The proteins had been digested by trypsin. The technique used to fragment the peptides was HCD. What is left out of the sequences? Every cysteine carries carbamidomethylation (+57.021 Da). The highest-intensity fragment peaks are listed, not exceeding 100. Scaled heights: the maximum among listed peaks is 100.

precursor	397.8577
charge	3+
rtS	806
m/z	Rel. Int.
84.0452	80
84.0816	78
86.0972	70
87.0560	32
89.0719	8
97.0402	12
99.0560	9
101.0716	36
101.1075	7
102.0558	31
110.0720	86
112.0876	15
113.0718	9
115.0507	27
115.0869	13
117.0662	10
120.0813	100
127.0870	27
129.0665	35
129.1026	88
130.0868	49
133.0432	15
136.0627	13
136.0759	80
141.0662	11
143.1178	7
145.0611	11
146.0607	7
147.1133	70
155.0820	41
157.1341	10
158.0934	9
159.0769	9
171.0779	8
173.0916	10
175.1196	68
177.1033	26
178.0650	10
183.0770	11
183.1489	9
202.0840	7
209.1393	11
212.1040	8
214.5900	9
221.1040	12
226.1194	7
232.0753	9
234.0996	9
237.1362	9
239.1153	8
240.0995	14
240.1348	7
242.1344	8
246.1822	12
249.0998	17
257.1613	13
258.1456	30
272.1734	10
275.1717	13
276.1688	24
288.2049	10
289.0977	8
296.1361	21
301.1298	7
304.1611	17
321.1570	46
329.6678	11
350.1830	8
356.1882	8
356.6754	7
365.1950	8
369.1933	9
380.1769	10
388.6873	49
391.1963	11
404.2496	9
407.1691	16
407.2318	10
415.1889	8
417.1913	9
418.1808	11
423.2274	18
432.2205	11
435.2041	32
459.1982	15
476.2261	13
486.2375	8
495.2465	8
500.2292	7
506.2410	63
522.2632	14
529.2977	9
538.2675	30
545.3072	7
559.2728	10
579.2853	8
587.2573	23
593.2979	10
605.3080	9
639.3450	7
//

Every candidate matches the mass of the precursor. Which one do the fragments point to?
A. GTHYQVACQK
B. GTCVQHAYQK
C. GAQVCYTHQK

Chosen: A (GTHYQVACQK). The b and y ions that match come to 9 for A, 5 for B and 5 for C.

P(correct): 99%
Matched peaks:
y1-H2O+	129.10
imm H	110.07
imm Y	136.08
imm Q-NH3	84.05
imm K-NH3	84.08
y1+	147.11
y4+	506.24
y1-NH3+	130.09
imm Q	101.07
y3+	435.20
y2-NH3+	258.15
b5+	587.26
b3+	296.14
b4+	459.20
imm C(cam)	133.04
y2+	275.17
y2-H2O+	257.16
internal YQV	391.20
b2-H2O+	141.07
y3-NH3+	418.18
b2+	159.08
y5+	605.31
y3-H2O+	417.19
imm K	101.11